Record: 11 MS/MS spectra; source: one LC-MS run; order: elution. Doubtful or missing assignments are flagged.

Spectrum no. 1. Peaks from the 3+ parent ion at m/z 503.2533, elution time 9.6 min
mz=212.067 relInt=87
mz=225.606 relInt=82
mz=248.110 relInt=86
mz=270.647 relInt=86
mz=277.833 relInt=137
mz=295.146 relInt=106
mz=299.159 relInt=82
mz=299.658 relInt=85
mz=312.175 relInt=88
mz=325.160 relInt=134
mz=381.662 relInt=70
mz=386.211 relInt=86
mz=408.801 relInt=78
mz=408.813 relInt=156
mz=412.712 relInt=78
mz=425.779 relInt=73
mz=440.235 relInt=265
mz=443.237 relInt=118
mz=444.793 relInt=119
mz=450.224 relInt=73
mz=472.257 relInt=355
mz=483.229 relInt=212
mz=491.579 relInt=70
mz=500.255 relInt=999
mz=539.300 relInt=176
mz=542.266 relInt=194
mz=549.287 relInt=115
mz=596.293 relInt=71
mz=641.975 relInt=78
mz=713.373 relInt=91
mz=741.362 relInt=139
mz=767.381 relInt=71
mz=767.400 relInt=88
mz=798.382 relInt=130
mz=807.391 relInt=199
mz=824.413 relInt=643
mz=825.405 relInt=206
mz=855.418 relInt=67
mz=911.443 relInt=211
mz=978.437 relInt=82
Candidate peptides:
1. GSR[Dimethyl]GNPSGGGNVQHR | 85%
2. something unlisted | 15%
Calculated monoisotopic mass: 1506.7400 Da; Mass error: -1.3 ppm; Precursor neutral mass: 1506.738 Da
Peak assignments:
y2-17	295.15
b6(2+)	299.16
y2	312.18
b4	386.21
y8(2+)	412.71
y3	440.24
internal SR[Dimethyl]GN	443.24
b5-17	483.23
b5	500.26
y4	539.30
b8	741.36
y7	767.40
b9	798.38
y8-17	807.39
y8	824.41
b10	855.42
y9	911.44

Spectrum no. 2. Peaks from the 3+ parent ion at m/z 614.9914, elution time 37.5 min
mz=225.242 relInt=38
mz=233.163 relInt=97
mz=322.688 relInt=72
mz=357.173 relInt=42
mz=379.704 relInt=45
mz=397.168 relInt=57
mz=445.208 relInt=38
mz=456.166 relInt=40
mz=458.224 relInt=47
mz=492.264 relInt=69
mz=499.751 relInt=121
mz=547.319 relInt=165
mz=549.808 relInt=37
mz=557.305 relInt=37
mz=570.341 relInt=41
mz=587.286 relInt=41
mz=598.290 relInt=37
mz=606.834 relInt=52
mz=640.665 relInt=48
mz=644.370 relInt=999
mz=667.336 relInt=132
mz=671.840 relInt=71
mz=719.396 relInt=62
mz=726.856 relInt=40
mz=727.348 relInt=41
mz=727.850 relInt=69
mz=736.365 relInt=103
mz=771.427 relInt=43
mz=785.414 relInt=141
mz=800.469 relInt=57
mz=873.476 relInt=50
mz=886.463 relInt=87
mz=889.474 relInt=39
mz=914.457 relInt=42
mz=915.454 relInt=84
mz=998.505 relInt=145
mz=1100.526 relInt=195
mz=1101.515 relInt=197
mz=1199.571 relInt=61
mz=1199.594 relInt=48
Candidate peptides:
1. [Carbamidomethyl]-IRLESEEEGVPSTAIR | 30%
2. something unlisted | 70%
Precursor neutral mass: 1841.952 Da
Peak assignments:
y6(2+)	322.69
y5	547.32
y6	644.37
b6	785.41
y8	800.47
a7	886.46
b7	914.46
b9	1100.53
b10	1199.59

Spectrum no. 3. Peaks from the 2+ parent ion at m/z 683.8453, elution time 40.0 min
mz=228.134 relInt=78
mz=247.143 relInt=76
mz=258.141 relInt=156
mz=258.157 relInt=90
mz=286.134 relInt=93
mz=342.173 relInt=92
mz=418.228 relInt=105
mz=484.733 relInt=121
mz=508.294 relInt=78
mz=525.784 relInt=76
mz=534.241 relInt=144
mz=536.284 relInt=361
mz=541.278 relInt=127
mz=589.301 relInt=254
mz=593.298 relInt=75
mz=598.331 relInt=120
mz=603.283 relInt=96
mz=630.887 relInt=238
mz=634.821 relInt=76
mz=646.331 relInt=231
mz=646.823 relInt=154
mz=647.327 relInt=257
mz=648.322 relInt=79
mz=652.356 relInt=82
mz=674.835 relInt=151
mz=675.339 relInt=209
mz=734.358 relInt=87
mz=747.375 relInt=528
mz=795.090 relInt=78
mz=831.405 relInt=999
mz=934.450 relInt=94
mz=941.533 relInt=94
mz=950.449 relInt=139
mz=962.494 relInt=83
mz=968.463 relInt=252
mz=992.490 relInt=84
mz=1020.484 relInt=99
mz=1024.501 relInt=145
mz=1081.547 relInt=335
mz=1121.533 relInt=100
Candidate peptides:
1. [Carbamidomethyl]-DLLHPSLEEEK | 70%
2. something unlisted | 30%
Precursor neutral mass: 1365.676 Da
Peak assignments:
a2	258.14
b2	286.13
y8(2+)	484.73
y4	534.24
b4	536.28
y9(2+)	541.28
y10-17(2+)	589.30
y5	647.33
parent-18(2+)	674.84
parent-17(2+)	675.34
y6	734.36
y7	831.41
y8-18	950.45
b8	962.49
y8	968.46
y9	1081.55

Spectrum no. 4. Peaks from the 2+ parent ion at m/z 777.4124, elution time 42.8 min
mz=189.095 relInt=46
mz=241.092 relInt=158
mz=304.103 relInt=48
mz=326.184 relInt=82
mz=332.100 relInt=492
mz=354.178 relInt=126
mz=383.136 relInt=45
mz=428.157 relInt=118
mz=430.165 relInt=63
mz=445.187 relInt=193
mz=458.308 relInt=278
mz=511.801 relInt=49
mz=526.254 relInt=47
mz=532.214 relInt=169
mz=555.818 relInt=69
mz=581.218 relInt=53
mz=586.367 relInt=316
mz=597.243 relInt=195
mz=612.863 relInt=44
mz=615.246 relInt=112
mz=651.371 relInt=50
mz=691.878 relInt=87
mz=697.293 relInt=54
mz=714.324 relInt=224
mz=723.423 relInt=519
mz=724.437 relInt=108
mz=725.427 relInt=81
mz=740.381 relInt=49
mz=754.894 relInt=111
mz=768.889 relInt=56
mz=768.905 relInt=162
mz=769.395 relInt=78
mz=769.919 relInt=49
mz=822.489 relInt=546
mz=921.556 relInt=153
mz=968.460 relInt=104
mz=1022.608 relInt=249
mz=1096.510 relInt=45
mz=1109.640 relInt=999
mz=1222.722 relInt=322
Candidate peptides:
1. [Carbamidomethyl]-NC[Carbamidomethyl]ISTVVHQGLIR | 90%
Calculated monoisotopic mass: 1552.8144 Da; Mass error: -2.7 ppm; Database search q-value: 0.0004; Precursor neutral mass: 1552.810 Da
Peak assignments:
a2	304.10
b2	332.10
b3-17	428.16
b3	445.19
y4	458.31
y9(2+)	511.80
b4	532.21
y5	586.37
b5-18	615.25
y12(2+)	691.88
b6-18	714.32
y6	723.42
parent-17(2+)	768.91
y7	822.49
y8	921.56
b8	968.46
y9	1022.61
b9	1096.51
y10	1109.64
y11	1222.72

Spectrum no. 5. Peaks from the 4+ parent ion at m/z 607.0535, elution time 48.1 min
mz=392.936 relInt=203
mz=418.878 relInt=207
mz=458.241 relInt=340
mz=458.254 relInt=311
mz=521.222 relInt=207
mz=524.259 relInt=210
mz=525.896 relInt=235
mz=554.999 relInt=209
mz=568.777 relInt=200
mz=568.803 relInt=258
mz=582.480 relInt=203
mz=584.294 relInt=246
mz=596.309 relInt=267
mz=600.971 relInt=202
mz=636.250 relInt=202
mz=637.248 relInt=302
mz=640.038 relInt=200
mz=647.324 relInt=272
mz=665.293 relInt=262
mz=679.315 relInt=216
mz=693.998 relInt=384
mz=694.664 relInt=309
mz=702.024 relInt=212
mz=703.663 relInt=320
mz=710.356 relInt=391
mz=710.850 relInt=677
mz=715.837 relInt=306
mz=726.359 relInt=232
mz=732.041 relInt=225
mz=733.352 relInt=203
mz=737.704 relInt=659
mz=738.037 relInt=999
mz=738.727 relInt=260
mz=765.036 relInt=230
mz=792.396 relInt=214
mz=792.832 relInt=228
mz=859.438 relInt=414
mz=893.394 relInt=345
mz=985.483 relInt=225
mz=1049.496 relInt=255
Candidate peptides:
1. DVLQDHNAILDFEHRTC[Carbamidomethyl]TLK | 90%
Calculated monoisotopic mass: 2424.1856 Da; Mass error: -0.3 ppm; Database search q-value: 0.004; Precursor neutral mass: 2424.185 Da
Peak assignments:
y7(2+)	458.24
internal EHRT	524.26
y9(2+)	596.31
y11(2+)	710.36
y18(3+)	737.70
y18(3+) M+1	738.04
y14(2+)	859.44
b8	893.39
y16(2+)	985.48
y17(2+)	1049.50

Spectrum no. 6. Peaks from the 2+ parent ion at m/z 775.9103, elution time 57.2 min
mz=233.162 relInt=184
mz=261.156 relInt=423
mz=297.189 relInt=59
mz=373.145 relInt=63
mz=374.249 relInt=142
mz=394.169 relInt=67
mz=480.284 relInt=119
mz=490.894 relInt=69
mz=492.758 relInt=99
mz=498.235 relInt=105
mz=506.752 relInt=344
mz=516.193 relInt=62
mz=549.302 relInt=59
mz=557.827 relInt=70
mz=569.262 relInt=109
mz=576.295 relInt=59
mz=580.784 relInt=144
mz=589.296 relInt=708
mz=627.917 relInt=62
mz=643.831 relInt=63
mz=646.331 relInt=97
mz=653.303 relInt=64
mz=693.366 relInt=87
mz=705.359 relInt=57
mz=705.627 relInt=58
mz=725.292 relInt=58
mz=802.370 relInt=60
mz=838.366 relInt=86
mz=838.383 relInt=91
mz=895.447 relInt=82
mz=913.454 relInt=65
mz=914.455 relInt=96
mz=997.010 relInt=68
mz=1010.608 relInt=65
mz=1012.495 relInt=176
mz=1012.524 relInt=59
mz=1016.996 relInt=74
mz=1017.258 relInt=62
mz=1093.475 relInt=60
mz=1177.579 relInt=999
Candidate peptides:
1. FLIPNASQAESKVF | 70%
2. something unlisted | 30%
Precursor neutral mass: 1549.806 Da
Peak assignments:
a2	233.16
b2	261.16
b3	374.25
y4	480.28
internal PNASQA	569.26
y11-17(2+)	580.78
y11(2+)	589.30
b12(2+)	643.83
b13(2+)	693.37
y8	895.45
y11	1177.58

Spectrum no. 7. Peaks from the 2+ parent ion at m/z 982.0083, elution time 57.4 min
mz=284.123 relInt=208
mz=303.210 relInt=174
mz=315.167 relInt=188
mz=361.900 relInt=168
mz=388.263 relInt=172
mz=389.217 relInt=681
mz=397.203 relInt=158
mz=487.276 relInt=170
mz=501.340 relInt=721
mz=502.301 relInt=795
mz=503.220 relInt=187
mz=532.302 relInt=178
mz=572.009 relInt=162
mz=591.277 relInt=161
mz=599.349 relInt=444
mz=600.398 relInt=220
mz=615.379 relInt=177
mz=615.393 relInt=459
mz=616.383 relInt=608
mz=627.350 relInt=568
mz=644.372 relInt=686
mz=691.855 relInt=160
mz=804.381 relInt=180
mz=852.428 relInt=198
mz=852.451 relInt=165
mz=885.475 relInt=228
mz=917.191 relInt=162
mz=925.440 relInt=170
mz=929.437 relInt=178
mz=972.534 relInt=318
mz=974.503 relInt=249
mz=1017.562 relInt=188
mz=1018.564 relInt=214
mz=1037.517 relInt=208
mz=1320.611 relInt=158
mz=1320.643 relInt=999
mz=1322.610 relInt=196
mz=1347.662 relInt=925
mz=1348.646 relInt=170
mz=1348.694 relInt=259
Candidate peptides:
1. FIQLLSDQSDQSVLIQK selected as M+1 | 55%
2. FIQLLSDQ[Deamidated]SDQSVLIQK | 10%
3. something unlisted | 35%
Either deamidation, or the instrument picked a heavier isotope.
Precursor neutral mass: 1962.002 Da (M+1 peak)
Peak assignments for the first candidate:
internal QSV	315.17
y3	388.26
b3	389.22
y4	501.34
b4	502.30
y5	600.40
b5	615.39
parent-18(2+)	972.53
y9	1017.56
y9 M+1	1018.56
y12	1347.66

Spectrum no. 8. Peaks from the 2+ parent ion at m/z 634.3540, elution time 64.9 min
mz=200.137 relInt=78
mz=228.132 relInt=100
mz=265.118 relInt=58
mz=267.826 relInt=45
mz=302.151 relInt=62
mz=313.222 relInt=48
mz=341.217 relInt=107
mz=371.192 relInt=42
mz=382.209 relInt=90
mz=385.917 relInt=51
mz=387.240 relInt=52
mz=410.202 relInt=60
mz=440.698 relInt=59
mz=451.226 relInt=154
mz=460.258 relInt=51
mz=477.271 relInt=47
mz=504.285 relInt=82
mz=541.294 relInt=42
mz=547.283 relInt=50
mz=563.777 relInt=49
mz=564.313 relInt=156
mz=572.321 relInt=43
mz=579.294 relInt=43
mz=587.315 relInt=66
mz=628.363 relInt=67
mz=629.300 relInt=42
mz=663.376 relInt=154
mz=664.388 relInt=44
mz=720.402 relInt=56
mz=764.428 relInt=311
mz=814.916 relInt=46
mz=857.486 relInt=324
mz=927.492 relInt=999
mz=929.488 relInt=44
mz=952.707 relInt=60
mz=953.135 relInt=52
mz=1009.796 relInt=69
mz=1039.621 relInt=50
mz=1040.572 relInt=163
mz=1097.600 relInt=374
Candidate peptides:
1. [Carbamidomethyl]-LGIYTVLFER | 85%
2. something unlisted | 15%
Calculated monoisotopic mass: 1266.6972 Da; Mass error: -3.0 ppm; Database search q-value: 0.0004; Precursor neutral mass: 1266.693 Da
Peak assignments:
a2	200.14
b2	228.13
internal YT	265.12
a3	313.22
b3	341.22
y3	451.23
internal IYTV	477.27
b4	504.29
y4-17	547.28
y4	564.31
b5-18	587.32
y5	663.38
y6	764.43
y7	927.49
y8	1040.57
y9	1097.60

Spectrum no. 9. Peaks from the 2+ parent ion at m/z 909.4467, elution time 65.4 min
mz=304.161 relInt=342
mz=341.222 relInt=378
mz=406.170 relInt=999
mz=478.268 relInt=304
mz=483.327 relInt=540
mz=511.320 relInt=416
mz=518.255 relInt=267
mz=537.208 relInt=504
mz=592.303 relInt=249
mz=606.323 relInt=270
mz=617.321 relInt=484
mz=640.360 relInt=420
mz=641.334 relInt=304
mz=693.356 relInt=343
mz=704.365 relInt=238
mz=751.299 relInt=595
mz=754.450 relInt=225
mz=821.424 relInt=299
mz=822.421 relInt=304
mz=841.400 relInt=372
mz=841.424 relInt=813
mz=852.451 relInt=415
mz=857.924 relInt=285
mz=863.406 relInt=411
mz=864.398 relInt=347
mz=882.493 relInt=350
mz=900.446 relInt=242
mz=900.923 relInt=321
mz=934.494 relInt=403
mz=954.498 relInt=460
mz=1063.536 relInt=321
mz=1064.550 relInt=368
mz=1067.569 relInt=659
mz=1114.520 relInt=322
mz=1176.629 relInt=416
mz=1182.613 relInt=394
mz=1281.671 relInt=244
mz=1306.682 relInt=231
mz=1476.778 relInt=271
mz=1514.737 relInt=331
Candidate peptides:
1. [Carbamidomethyl]-AYNMVDIIHSVVDER | 70%
2. something unlisted | 30%
Precursor neutral mass: 1816.879 Da
Peak assignments:
y2	304.16
b3	406.17
y4	518.26
b4	537.21
y5	617.32
y11(2+)	641.33
y6	704.37
b6	751.30
y7	841.42
b7	864.40
parent-18(2+)	900.45
parent-17(2+)	900.92
y8	954.50
y9	1067.57
b9	1114.52
y10	1182.61
y11	1281.67
b13	1514.74

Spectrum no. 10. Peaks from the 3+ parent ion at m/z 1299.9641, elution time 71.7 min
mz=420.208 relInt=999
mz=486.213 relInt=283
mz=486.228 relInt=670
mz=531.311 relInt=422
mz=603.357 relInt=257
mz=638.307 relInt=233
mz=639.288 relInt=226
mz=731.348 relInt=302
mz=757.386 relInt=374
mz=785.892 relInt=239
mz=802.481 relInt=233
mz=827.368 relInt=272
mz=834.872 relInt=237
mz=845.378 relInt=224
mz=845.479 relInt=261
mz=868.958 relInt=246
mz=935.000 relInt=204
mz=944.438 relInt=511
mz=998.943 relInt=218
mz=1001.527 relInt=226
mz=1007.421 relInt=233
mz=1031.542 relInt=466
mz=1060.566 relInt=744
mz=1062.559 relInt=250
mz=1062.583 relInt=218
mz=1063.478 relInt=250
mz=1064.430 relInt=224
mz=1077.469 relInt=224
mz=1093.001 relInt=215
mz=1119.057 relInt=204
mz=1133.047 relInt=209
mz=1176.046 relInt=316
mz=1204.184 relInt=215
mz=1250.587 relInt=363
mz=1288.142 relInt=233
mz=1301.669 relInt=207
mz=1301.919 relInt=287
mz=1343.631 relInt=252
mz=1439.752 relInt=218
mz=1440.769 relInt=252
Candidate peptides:
1. [Carbamidomethyl]-ATQQPFDVSAFNASYSDSGLFGIYTISQATAAGDVIK | 40%
2. something unlisted | 60%
Precursor neutral mass: 3896.870 Da
Peak assignments:
b4	486.23
y5	531.31
b7-18	827.37
b7	845.38
y9	845.48
y17-18(2+)	868.96
b8	944.44
y11	1060.57

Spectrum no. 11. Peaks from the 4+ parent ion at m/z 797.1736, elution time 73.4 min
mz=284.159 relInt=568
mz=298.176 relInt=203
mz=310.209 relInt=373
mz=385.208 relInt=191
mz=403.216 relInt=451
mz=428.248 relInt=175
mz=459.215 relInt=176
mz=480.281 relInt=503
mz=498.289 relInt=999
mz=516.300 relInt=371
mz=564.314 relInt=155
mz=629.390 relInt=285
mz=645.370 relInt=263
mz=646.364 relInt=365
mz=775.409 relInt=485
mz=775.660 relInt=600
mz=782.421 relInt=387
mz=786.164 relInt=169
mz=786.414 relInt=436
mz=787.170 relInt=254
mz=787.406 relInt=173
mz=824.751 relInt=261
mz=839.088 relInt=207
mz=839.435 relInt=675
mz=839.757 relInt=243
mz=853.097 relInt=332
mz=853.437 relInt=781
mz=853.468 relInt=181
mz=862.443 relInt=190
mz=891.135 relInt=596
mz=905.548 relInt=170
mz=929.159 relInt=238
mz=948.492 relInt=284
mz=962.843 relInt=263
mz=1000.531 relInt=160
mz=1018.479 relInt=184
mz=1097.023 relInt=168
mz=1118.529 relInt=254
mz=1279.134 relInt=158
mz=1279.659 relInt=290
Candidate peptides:
1. STLTLIPLLGVHEVVFAFVTDEHAQGTLR with a sodium ion in place of a proton (+21.982 Da) (unlocalised) | 40%
2. something unlisted | 60%
Precursor neutral mass: 3184.665 Da
Peak assignments:
b3-18	284.16
b4-18	385.21
b4	403.22
b5-18	498.29
b5	516.30
b6	629.39
y6	645.37
y7	782.42
y14-18(2+)	787.41
y23(3+)	853.10
y23(3+) M+1	853.44
y23(2+)	1279.13

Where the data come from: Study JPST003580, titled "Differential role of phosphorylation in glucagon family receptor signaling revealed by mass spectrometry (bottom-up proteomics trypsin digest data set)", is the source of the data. Sample organism: Homo sapiens. The digestion used trypsin.